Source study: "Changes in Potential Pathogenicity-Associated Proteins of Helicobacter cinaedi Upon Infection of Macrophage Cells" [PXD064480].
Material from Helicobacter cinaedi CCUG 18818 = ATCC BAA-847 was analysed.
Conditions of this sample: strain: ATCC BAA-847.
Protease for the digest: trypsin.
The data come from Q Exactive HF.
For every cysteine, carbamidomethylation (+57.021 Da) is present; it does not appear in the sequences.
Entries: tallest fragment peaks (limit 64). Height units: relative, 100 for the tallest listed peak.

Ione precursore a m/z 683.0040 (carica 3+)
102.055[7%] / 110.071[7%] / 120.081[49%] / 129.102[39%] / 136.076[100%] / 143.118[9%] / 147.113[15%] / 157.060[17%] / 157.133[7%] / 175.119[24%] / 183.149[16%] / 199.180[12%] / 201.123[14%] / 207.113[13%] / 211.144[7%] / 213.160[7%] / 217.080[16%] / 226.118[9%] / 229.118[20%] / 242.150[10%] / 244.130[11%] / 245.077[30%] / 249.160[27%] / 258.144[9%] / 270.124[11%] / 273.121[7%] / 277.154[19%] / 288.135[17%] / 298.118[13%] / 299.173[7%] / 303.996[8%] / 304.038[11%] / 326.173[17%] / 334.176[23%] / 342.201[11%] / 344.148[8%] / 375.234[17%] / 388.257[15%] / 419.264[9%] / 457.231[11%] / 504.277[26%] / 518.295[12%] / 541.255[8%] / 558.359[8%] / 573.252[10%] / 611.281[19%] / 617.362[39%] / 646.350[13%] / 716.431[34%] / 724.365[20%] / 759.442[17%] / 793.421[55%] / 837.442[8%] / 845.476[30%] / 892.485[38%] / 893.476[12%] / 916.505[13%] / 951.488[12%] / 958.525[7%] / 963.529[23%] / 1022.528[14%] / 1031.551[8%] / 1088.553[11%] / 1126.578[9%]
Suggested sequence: AYQCDGILYGFSNAVLQK (fairly confident, 90%)
Modified residues: only the fixed ones
Elemental formula: C92H139N23O28S
Calculated monoisotopic mass: 2045.9881 Da
Precursor error: +1.0 ppm
Explained intensity: 29%
Backbone bonds with an ion: 6 of 17
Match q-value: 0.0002
Protein match: Cytidylyltransferase (HCBAA847_0757, A0AAI8QGQ2)
Taxon: Helicobacter cinaedi
Precursor neutral mass: 2045.990 Da
Residues the ladder does not order: A1-L8, G10-F11, S12-N13, A14-V15, L16-Q17
Peak assignments: 120.081 [imm. F], 129.102 [y1-H2O], 136.076 [imm. Y], 147.113 [y1], 207.113 [a2], 258.144 [y2-NH3], 273.121 [SNA internal], 334.176 [LYG internal], 388.257 [y3], 558.359 [y5], 759.442 [y7], 963.529 [y9], 1126.578 [y10]